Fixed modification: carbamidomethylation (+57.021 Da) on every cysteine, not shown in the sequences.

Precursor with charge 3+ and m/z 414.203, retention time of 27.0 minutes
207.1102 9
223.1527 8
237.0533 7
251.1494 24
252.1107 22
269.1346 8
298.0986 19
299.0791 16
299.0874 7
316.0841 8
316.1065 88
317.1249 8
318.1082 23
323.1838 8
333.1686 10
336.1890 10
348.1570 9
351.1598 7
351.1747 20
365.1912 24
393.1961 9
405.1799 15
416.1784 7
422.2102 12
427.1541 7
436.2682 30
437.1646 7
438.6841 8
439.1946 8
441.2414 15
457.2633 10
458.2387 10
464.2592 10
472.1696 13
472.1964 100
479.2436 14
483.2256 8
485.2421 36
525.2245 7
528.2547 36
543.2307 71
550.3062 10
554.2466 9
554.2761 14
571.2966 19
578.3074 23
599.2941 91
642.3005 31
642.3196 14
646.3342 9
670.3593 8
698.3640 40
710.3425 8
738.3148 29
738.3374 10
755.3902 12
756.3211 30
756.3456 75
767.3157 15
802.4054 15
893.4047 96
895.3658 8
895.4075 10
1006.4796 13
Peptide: AYIHNVAGVCH
Chance of being right: 0.99
Alternative assignments: n/a
Modified residues: only the fixed ones
Elemental formula: C54H81N17O15S
Theoretical neutral mass: 1239.5819 Da
Intensity explained: 63%
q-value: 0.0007
Neutral mass: 1239.587 Da
Order not shown by the fragments: A1-Y2, G8-V9, C10-H11
Identified fragments: 472.1964 -> y4+; 893.4047 -> y8+; 599.2941 -> b5+; 316.1065 -> y2+; 756.3456 -> y7+; 543.2307 -> y5+; 698.3640 -> b6+; 485.2421 -> b4+; 528.2547 -> internal-YIHN; 642.3005 -> y6+; 251.1494 -> internal-IH; 365.1912 -> internal-IHN; 252.1107 -> internal-HN; 351.1747 -> internal-HNV; 298.0986 -> y2-H2O+; 571.2966 -> a5+; 1006.4796 -> y9+; 422.2102 -> internal-HNVA; 464.2592 -> internal-IHNV; 207.1102 -> a2+; 223.1527 -> internal-IH-CO; 317.1249 -> internal-GVC; 438.6841 -> y8-NH3++

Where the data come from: Sample source (organism): Arabidopsis thaliana. Proteins were cut into peptides with chymotrypsin.